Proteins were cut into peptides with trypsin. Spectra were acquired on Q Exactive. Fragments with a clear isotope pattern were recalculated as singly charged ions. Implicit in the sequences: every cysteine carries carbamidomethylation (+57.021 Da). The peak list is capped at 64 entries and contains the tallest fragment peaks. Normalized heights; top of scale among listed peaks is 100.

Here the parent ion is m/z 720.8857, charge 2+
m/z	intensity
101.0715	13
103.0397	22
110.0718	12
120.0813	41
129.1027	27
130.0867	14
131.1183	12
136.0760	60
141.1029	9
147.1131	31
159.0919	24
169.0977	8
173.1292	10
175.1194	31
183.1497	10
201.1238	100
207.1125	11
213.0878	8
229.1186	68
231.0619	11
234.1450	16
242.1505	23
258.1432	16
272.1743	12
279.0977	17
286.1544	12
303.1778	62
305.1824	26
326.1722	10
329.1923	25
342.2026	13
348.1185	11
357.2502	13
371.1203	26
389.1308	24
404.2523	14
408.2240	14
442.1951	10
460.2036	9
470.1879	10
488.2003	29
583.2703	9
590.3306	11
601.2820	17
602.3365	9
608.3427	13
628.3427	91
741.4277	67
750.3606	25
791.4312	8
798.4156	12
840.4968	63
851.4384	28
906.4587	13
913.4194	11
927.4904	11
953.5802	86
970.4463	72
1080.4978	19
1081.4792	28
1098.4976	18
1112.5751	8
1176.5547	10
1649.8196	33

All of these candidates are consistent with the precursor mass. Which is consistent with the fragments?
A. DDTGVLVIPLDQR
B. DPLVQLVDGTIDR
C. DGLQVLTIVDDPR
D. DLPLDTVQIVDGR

Answer: A
A count of matched b and y ions gives 10 for A, 3 for B, 4 for C and 3 for D.

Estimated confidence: 99%
Matched peaks: 101.0715 (Imm-Q) | 175.1194 (y1) | 231.0619 (b2) | 258.1432 (int(TGV)) | 286.1544 (y2-NH3) | 303.1778 (y2) | 326.1722 (int(PLD)) | 371.1203 (b4-H2O) | 389.1308 (b4) | 460.2036 (a5) | 470.1879 (b5-H2O) | 488.2003 (b5) | 583.2703 (b6-H2O) | 601.2820 (b6) | 628.3427 (y5) | 741.4277 (y6) | 840.4968 (y7) | 953.5802 (y8)